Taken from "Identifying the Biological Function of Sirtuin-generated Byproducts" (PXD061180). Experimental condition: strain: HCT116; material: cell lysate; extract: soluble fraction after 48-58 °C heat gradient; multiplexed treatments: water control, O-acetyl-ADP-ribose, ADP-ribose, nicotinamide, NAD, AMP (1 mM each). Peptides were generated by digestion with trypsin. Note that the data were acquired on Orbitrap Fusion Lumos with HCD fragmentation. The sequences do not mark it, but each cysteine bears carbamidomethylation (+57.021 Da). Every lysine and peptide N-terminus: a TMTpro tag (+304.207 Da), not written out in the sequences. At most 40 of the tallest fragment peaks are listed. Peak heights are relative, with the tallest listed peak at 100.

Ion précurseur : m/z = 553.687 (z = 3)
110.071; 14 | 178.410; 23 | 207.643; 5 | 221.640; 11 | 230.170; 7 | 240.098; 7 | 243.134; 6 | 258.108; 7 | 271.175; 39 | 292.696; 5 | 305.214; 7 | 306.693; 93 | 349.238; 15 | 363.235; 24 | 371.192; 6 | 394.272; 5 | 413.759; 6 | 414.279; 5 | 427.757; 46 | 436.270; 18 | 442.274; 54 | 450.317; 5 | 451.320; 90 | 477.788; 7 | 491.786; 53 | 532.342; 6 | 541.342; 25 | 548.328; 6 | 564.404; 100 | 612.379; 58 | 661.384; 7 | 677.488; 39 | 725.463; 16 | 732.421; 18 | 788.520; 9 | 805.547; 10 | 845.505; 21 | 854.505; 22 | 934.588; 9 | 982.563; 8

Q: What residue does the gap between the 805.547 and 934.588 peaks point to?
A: The spacing comes out at 129.041. That corresponds to glutamate (E), residue mass 129.043.

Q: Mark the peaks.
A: {"451.320": "y1", "564.404": "y2", "677.488": "y3", "805.547": "y4", "934.588": "y5", "442.274": "b1", "221.640": "b1(2+)", "541.342": "b2", "271.175": "b2(2+)", "612.379": "b3", "306.693": "b3(2+)", "725.463": "b4", "363.235": "b4(2+)", "854.505": "b5", "427.757": "b5(2+)", "982.563": "b6", "491.786": "b6(2+)", "548.328": "b7(2+)", "788.520": "y4-NH3", "414.279": "a1", "240.098": "internal EQ-H2O", "243.134": "internal IE", "258.108": "internal EQ", "371.192": "internal IEQ", "110.071": "imm(H)", "305.214": "whole tag"}

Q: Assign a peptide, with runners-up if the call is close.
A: HVAIEQLLK
Probability: 0.99

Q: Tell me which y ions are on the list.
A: y1, y2, y3, y4 and y5.

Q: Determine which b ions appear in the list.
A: b1, b2, b3, b4, b5, b6 and b7.

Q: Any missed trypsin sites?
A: No.

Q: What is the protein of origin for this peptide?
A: Protein EURL homolog (EURL, Q9NYK6), residues 266 to 274.